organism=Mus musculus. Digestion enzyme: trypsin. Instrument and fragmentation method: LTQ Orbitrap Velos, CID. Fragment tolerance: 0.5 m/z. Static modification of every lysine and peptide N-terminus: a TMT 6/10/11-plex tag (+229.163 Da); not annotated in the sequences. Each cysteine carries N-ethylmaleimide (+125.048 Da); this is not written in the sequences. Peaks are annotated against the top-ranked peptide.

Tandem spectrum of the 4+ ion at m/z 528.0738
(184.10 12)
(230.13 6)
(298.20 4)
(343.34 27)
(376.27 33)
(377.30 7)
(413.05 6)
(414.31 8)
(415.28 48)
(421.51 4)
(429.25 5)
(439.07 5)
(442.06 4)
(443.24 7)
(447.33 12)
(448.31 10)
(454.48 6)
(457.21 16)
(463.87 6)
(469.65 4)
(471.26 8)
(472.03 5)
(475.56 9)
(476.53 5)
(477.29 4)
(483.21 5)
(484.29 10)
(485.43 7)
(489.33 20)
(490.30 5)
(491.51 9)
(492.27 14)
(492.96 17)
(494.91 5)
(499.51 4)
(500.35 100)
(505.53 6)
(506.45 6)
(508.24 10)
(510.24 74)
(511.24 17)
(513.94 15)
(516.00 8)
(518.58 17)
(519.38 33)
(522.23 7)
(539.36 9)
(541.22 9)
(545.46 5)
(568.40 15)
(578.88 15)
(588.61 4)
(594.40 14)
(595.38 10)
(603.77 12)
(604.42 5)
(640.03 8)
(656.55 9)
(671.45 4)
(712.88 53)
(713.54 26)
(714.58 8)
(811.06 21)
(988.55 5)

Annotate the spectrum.
712.88 = b11²⁺, 376.27 = y1, 343.34 = y4²⁺, 811.06 = b13²⁺, 489.33 = y2, 656.55 = b10²⁺, 414.31 = b2, 471.26 = y2-H2O, 377.30 = y1 13C, 490.30 = y2 13C, 588.61 = y3, 671.45 = y9²⁺

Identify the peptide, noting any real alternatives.
SPLVAAMQHFLPVLK
Certainty: 98%
Other contenders: n/a